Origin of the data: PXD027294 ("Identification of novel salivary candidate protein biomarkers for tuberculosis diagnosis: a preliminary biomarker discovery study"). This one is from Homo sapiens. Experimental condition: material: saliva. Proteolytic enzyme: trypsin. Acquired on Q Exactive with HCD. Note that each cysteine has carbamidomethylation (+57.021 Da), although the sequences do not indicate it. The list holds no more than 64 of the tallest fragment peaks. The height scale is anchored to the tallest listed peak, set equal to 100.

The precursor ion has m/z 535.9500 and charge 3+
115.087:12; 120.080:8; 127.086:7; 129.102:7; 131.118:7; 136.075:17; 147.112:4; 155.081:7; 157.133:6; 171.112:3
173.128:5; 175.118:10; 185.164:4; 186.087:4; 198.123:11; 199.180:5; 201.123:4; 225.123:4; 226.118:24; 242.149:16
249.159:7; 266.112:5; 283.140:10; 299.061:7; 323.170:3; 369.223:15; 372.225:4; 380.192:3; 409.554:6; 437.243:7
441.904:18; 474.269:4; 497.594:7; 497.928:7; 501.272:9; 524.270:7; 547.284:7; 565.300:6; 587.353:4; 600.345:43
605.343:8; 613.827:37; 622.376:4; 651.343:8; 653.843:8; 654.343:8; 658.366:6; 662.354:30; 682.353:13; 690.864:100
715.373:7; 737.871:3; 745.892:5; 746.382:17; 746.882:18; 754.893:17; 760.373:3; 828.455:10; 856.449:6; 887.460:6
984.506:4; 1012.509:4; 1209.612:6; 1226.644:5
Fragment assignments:
690.864 y13 2+
613.827 y11 2+
662.354 y12 2+
226.118 b2
746.882 y14-NH3 2+ M+1
441.904 y12 3+
746.382 y14-NH3 2+
754.893 y14 2+
369.223 y3
682.353 y13-NH3 2+
198.123 a2
175.118 y1
283.140 b3
501.272 y9 2+
654.343 y12-NH3 2+ M+1
653.843 y12-NH3 2+
155.081 int GP
127.086 int GP-CO
437.243 y8 2+
565.300 y10 2+
1209.612 y11-NH3
856.449 y8-NH3
1226.644 y11
266.112 b3-NH3
622.376 y5
984.506 y9-NH3
186.087 int QG
323.170 int PPQ
380.192 b4
Sequences that fit:
1) PQGPPQQGGHPRPPR, 90%
Modified residues: none | Formula: C69H108N26O19 | Calculated monoisotopic mass: 1604.8284 Da | Precursor error: -0.1 ppm | Share of listed intensity explained: 61% | Backbone bonds with an ion: 10 of 14 | Measured neutral mass: 1604.828 Da | Order not shown by the fragments: G8-H10, P11-R12